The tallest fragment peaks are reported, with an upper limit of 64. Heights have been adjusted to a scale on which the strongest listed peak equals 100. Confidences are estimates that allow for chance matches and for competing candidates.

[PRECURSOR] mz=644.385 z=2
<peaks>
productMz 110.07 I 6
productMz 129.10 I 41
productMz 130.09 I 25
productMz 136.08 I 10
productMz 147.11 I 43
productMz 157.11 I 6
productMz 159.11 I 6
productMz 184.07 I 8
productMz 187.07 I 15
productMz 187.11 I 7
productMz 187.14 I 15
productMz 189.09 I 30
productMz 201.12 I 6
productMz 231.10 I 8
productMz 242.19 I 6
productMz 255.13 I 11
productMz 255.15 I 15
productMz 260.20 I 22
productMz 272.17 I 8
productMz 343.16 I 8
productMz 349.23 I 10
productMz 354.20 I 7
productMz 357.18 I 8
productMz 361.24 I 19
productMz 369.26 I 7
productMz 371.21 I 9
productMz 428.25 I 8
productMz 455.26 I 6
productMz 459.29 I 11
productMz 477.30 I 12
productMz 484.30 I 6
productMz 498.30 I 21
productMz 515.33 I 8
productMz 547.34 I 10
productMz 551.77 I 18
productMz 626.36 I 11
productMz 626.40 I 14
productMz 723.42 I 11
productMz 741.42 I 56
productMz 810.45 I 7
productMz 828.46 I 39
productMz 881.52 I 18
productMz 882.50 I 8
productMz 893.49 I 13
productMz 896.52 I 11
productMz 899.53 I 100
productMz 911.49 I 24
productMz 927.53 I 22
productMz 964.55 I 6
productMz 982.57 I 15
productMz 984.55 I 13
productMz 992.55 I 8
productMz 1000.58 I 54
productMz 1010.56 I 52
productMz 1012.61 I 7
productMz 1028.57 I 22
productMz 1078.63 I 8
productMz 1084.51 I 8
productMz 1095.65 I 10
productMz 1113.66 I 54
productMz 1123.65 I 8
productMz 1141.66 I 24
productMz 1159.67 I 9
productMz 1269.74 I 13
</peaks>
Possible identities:
1. RVLEKDSVTLK (99%)
Modified residues: none
Monoisotopic mass: 1286.7558 Da
Matched intensity: 63%
Cleavages seen: 8 of 10
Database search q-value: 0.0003
Protein: Low affinity immunoglobulin gamma Fc region receptor III-A (FCGR3A, P08637)
Residues: 36-46
Precursor neutral mass: 1286.755 Da
Residues whose order the peaks leave open: R1-L3
Fragment matches:
y1-18 129.10
y1-17 130.09
y1 147.11
int(SV-28) 159.11
int(SV) 187.11
int(VT) 201.12
y2-18 242.19
y2 260.20
y3 361.24
b3 369.26
b6^2+ 371.21
b8-18^2+ 455.26
b4 498.30
y5 547.34
b5 626.40
b6-18 723.42
b6 741.42
b7-18 810.45
b7 828.46
a8 899.53
b8 927.53
a9 1000.58
b9-18 1010.56
b9 1028.57
a10 1113.66
b10-18 1123.65
b10 1141.66

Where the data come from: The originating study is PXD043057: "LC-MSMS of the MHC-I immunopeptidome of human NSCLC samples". The sample was sourced from Homo sapiens. Experimental condition: material: lung tumor tissue; clinical group: non-small cell lung carcinoma; extract: MHC class I immunoprecipitation (W6/32), eluted peptides. No protease was added before measurement. MS instrument: orbitrap.